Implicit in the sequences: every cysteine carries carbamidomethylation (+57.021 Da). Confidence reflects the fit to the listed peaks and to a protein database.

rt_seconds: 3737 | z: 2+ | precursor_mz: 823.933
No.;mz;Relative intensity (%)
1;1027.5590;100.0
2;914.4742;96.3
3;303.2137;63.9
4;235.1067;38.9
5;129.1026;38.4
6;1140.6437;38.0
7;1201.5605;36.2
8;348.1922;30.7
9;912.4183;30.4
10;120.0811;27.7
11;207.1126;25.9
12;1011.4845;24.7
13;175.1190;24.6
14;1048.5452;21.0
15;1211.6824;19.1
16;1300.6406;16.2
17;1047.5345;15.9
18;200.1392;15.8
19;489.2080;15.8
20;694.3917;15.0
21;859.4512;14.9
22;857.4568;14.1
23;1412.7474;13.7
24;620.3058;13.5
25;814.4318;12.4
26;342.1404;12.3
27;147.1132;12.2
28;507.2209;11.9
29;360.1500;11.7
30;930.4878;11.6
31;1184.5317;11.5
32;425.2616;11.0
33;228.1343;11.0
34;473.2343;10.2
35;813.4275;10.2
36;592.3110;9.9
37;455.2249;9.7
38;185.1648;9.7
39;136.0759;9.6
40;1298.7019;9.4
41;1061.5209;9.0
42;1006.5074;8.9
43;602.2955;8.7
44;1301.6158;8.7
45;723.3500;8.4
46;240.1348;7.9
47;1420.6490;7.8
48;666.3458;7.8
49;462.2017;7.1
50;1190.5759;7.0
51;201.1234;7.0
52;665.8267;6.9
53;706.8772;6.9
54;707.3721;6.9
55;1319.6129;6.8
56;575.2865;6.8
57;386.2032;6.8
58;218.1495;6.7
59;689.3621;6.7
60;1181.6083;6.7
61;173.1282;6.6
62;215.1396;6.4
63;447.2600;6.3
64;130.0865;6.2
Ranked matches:
- FSGGSAIIGYYLDKR 99%
Elemental formula: C76H115N19O22
Matched intensity: 52%
Cleavages seen: 10 of 14
Taxon: Mus musculus
Peak annotations: 1027.5590 -> y8 | 914.4742 -> y7 | 303.2137 -> y2 | 235.1067 -> b2 | 1140.6437 -> y9 | 120.0811 -> F immonium | 207.1126 -> a2 | 175.1190 -> y1 | 1211.6824 -> y10 | 489.2080 -> b6-H2O | 694.3917 -> y5 | 857.4568 -> y6 | 1412.7474 -> y13 | 620.3058 -> b7 | 507.2209 -> b6 | 592.3110 -> a7 | 136.0759 -> Y immonium | 1298.7019 -> y11 | 602.2955 -> b7-H2O | 706.8772 -> y13^2 | 447.2600 -> internal IIGY

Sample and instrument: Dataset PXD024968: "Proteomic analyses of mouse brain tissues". Species of origin: Mus musculus. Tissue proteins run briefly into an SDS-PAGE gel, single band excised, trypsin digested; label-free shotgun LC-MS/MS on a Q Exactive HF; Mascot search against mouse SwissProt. The peptides result from digestion with trypsin. Instrument = Q Exactive HF; fragmentation = HCD.